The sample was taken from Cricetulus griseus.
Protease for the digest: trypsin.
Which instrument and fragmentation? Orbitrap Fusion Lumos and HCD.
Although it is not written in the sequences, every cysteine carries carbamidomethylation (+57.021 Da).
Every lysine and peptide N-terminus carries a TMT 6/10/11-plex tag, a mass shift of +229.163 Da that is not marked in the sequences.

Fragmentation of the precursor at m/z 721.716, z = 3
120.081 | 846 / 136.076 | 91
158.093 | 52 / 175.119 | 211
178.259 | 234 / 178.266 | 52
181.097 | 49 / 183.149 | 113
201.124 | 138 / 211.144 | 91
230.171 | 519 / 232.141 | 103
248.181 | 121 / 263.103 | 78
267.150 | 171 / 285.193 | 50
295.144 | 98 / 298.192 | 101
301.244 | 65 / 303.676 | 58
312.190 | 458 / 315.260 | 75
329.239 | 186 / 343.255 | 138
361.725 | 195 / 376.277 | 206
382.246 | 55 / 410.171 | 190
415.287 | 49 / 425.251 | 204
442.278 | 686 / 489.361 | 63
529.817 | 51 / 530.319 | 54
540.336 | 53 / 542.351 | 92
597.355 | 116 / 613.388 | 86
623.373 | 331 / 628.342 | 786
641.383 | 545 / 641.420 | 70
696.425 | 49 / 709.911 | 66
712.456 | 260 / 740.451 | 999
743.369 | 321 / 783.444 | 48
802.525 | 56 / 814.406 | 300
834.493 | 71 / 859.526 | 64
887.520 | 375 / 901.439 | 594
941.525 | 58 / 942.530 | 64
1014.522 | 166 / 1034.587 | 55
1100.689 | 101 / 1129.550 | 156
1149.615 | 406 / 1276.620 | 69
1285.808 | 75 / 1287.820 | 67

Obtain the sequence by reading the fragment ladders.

Precursor m/z 721.716, charge 3+, neutral mass 2162.126 Da.

The y series goes from the C-terminus, and its starting value is water plus a proton (19.018):
y1 175.119: +156.101 = R
y2 232.141: +57.022 = G
y4 442.278: +210.137 = tentatively L/I + P, order unknown
y? 628.342: +186.064 = tentatively W, or A + D, or E + G, order unknown
y? 743.369: +115.027 = D
y? 814.406: +71.037 = A
y? 901.439: +87.033 = S
y? 1014.522: +113.083 = L/I
y? 1129.550: +115.028 = D
y? 1276.620: +147.070 = F
Final y -> MH+: 886.51 = a gap, not read here

For the b series, read from the N-terminus and start from a proton (1.007):
b1 329.239: +328.232 = V with the terminal +229.16
b3 540.336: +211.097 = tentatively N + P, order unknown
b4 641.383: +101.047 = T
b5 740.451: +99.068 = V
b6 887.520: +147.069 = F
b7 1034.587: +147.067 = F
b8 1149.615: +115.028 = D

These steps get as far as V[gap 211.097]TVFFDLSAD[gap 186.064][gap 210.137]GR, leaving the gaps open. I and L are not distinguished.

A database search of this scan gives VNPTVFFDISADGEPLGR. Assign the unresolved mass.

211.097 = NP (calculated 211.096)
186.064 = GE (calculated 186.064)
210.137 = PL (calculated 210.137)
Peptide mass: 2162.121 Da (calculated).

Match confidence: near certain
Matched peaks: imm F 120.081, y1-NH3 158.093, y1 175.119, int(PL-CO) 183.149, int(TV) 201.124, int(PL) 211.144, intact tag 230.171, y2 232.141, int(FD) 263.103, int(FF-CO) 267.150, int(FF) 295.144, a1 301.244, b1 329.239, int(FFD) 410.171, a2 415.287, y4-NH3 425.251, y4 442.278, b3 540.336, a4 613.388, b4-H2O 623.373, y6 628.342, b4 641.383, a5 712.456, b5 740.451, y7 743.369, y8 814.406, a6 859.526, b6 887.520, y9 901.439, y10 1014.522, b7 1034.587, y11 1129.550, b8 1149.615, y12 1276.620